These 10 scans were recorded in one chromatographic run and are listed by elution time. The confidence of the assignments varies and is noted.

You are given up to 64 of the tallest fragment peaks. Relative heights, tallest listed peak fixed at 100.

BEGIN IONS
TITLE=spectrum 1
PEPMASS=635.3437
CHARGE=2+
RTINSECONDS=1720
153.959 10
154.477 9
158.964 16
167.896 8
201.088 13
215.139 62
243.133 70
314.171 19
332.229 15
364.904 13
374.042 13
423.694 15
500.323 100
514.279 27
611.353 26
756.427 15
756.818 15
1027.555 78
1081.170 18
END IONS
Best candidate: IEAAEQQPAK[Carbamidomethyl]K
Posterior probability: 70%
Also possible: none
Neutral mass: 1268.673 Da
What each peak is: y2 (332.23), y4 (500.32), y6 (756.43), y9 (1027.56), y9++ (514.28), b2 (243.13), b3 (314.17), y5-NH3 (611.35), a2 (215.14), internal-EA (201.09)

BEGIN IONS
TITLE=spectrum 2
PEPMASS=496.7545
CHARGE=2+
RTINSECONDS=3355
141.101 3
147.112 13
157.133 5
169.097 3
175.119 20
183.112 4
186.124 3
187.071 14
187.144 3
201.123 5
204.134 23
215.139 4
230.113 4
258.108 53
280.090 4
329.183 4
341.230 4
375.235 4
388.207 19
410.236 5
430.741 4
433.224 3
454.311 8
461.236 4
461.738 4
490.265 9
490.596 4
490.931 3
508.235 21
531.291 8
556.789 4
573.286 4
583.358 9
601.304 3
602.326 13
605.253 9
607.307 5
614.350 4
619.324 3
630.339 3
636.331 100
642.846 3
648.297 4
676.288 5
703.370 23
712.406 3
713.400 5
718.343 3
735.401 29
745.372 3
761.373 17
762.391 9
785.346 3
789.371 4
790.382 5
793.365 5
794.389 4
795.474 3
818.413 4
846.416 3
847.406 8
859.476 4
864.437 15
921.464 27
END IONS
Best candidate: AGEVPEAIGK + a sodium ion in place of a proton (+21.982 Da) (site open)
Posterior probability: 90%
Also possible: none
Neutral mass: 991.494 Da
What each peak is: y1 (147.11), y2 (204.13), y6 (636.33), y7 (735.40), y8 (864.44), y9 (921.46), y9++ (461.24), b3 (258.11), b6 (605.25), b7 (676.29), b8 (789.37), y2-H2O (186.12), y8-NH3 (847.41), a3 (230.11), a7 (648.30), a8 (761.37), internal-GE (187.07)

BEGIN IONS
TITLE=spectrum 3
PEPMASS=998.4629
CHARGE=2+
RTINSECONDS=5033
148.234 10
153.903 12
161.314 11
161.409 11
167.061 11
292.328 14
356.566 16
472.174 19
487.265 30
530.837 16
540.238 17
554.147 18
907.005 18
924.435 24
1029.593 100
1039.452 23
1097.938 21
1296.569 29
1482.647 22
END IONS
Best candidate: GGNQDLLAWDHANDQPSR at M+2
Posterior probability: 90%
Also possible: none
Cleavages seen: 5 of 17; Neutral mass: 1994.911 Da (M+2 peak)
What each peak is: y4 (487.27), y8 (924.44), y9 (1039.45), y11 (1296.57), b5 (472.17)

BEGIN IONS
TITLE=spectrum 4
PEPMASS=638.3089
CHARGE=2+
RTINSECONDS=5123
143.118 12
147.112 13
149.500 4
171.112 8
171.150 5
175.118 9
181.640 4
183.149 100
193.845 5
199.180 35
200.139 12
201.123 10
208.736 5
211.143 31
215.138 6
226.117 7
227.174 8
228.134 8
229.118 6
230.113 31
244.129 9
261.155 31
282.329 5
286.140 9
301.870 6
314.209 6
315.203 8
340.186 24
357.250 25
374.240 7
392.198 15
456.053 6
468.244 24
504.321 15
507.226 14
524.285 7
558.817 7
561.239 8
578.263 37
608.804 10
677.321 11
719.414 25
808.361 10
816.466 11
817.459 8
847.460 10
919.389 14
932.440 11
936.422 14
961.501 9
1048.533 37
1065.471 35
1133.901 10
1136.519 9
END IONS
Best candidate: PIEQMVADMNK
Posterior probability: 99%
Also possible: none
Cleavages seen: 9 of 10; Neutral mass: 1274.603 Da
What each peak is: y1 (147.11), y2 (261.16), y3 (392.20), y4 (507.23), y5 (578.26), y6 (677.32), y7 (808.36), y8 (936.42), y9 (1065.47), b2 (211.14), b3 (340.19), b4 (468.24), y2-NH3 (244.13), y5-NH3 (561.24), y8-NH3 (919.39), a2 (183.15), internal-VA-CO (143.12), internal-VA (171.11), internal-VAD (286.14)

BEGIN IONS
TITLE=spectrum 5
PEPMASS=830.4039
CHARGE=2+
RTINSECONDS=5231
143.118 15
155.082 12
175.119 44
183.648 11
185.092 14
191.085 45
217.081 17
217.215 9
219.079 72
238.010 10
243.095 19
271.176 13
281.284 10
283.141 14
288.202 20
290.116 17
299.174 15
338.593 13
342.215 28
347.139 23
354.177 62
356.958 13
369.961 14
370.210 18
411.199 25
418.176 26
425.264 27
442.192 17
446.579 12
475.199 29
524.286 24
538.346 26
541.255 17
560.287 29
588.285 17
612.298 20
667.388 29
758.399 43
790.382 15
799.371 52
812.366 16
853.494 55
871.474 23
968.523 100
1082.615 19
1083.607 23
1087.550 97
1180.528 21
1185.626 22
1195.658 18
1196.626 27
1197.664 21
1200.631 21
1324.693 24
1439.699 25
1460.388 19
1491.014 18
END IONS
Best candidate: M[Oxidation]ADENLDSVEIHLR at M+2
Posterior probability: 90%
Also possible: none
Cleavages seen: 10 of 13; Neutral mass: 1658.793 Da (M+2 peak)
What each peak is: y1 (175.12), y2 (288.20), y3 (425.26), y4 (538.35), y5 (667.39), y7 (853.49), y8 (968.52), y10 (1195.66), y11 (1324.69), y12 (1439.70), b2 (219.08), y2-NH3 (271.18), b2-CH4SO (155.08), a2 (191.09)

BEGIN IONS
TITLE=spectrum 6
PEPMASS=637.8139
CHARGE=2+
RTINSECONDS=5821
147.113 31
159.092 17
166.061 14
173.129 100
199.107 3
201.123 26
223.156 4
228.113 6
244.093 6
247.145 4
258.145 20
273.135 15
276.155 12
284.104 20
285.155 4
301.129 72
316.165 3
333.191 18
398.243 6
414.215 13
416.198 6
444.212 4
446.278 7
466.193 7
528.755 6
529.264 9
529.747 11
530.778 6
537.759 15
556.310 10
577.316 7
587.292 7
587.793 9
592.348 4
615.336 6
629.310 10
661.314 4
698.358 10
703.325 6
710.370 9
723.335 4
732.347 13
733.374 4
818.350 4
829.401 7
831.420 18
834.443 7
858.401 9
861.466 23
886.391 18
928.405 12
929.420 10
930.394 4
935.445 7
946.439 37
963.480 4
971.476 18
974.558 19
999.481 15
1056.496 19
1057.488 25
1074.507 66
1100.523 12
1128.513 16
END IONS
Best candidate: no reliable match
Neutral mass: 1273.613 Da

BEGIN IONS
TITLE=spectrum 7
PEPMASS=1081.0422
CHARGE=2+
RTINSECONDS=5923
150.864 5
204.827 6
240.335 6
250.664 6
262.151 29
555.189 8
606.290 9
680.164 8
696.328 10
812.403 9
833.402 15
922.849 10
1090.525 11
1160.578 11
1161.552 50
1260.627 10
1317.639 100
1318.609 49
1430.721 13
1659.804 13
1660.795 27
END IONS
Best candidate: LTSTVDNLGVAQENLSAAN[Deamidated]SR
Posterior probability: 85%
Also possible: none
Cleavages seen: 9 of 20; Neutral mass: 2160.070 Da
What each peak is: y2 (262.15), y6 (606.29), y8 (833.40), y10 (1090.53), y11 (1161.55), y12 (1260.63), y13 (1317.64), y14 (1430.72), y16 (1659.80)

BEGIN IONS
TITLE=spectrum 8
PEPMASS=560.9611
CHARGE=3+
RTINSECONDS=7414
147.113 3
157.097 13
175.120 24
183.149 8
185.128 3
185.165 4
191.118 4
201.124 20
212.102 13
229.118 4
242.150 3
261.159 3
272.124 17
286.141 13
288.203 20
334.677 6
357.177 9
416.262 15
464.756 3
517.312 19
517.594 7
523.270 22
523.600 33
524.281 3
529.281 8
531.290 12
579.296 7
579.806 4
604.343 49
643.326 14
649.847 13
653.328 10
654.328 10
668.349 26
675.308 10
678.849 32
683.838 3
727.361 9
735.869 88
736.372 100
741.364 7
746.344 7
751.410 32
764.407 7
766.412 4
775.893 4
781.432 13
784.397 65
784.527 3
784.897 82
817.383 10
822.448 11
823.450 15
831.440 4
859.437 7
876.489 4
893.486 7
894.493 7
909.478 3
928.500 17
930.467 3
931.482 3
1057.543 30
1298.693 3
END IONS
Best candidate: LPNAQELAAFSTQLR, carrying a sodium ion in place of a proton (+21.982 Da) at an undetermined site
Posterior probability: 90%
Also possible: none
Neutral mass: 1679.861 Da
What each peak is: y1 (175.12), y2 (288.20), y3 (416.26), y4 (517.31), y5 (604.34), y6 (751.41), y7 (822.45), y8 (893.49), y10++ (579.30), y11++ (643.33), y12++ (678.85), y13++ (735.87), y14++ (784.40), y14+++ (523.27), b5 (524.28), b6 (675.31), b8 (859.44), b9 (930.47), y13-NH3++ (727.36), a2 (183.15), a8 (831.44), internal-LA (185.13), internal-PN (212.10), internal-QL (242.15), y14+++ isotope (523.60), y13++ isotope (736.37), y14++ isotope (784.90), y8 isotope (894.49)

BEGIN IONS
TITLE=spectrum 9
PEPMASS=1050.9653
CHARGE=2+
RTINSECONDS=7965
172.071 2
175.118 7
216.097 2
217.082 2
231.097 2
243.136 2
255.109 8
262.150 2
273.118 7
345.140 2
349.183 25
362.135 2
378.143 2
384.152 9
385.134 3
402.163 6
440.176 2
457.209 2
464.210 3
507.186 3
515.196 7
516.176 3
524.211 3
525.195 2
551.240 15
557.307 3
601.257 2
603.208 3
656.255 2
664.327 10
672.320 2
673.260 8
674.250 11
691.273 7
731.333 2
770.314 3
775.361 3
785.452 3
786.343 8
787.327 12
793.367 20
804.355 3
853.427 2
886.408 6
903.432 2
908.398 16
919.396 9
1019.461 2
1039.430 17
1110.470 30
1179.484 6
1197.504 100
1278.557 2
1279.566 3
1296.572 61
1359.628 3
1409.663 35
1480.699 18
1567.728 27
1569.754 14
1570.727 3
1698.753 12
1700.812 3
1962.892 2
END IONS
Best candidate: GNTEMSALVSAMDEISDSSR at M+1
Posterior probability: 99%
Also possible: none
Cleavages seen: 18 of 19; Neutral mass: 2099.916 Da (M+1 peak)
What each peak is: y1 (175.12), y2 (262.15), y3 (349.18), y4 (464.21), y5 (551.24), y6 (664.33), y7 (793.37), y8 (908.40), y9 (1039.43), y10 (1110.47), y11 (1197.50), y12 (1296.57), y13 (1409.66), y14 (1480.70), y15 (1567.73), y16 (1698.75), b2 (172.07), b3 (273.12), b4 (402.16), b7 (691.27), b8 (804.36), b9 (903.43), y7-H2O (775.36), y11-H2O (1179.48), y12-H2O (1278.56), y12-NH3 (1279.57), b3-H2O (255.11), b4-H2O (384.15), b4-NH3 (385.13), b5-H2O (515.20), b5-NH3 (516.18), b6-NH3 (603.21), b7-H2O (673.26), b7-NH3 (674.25), b8-H2O (786.34), b8-NH3 (787.33), b9-NH3 (886.41), internal-NT (216.10), internal-TE (231.10), internal-EI (243.14), internal-NTE (345.14), internal-TEM (362.14)

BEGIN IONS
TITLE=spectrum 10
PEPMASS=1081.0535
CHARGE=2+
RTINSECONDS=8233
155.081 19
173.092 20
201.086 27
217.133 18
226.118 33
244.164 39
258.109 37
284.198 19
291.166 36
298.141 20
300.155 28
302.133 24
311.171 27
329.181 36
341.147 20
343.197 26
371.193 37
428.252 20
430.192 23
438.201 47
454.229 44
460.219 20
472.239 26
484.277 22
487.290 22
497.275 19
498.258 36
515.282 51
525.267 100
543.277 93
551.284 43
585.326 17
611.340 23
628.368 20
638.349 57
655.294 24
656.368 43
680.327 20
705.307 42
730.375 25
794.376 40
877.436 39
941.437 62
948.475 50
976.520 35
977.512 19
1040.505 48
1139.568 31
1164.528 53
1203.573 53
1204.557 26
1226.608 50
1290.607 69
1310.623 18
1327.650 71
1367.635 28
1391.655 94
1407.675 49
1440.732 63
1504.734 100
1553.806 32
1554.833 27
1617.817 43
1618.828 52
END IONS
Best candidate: ATAEGLILTSYVFNELM[Oxidation]SGK at M+1
Posterior probability: 99%
Also possible: none
Cleavages seen: 14 of 19; Neutral mass: 2160.092 Da (M+1 peak)
What each peak is: y3 (291.17), y4 (438.20), y5 (551.28), y6 (680.33), y7 (794.38), y8 (941.44), y9 (1040.51), y10 (1203.57), y11 (1290.61), y12 (1391.66), y13 (1504.73), y14 (1617.82), b2 (173.09), b5 (430.19), b6 (543.28), y5-CH4SO (487.29), y7-CH4SO (730.38), y8-CH4SO (877.44), y10-CH4SO (1139.57), y11-CH4SO (1226.61), y12-CH4SO (1327.65), y13-CH4SO (1440.73), b2-H2O (155.08), b3-H2O (226.12), b6-H2O (525.27), b7-H2O (638.35), a6 (515.28), internal-AE (201.09), internal-AEG (258.11), internal-GLI (284.20), internal-EGL (300.16), internal-TAE (302.13), internal-AEGL (371.19), y14 isotope (1618.83)

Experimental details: Whole cell extracts or sucrose-gradient fractions digested with LysC/trypsin (iST PreOmics kit); nano-LC C18 with DMSO/formic acid gradients; data-dependent positive mode on Q Exactive (HCD) or LTQ Orbitrap Velos (CID); MaxQuant label-free quantification. Sample details: organism: Bdellovibrio bacteriovorus; material: cells; extract: whole cell extract; method: Q Exactive, HCD, 120 min gradient. Protease: trypsin. Peptide fragmentation: HCD.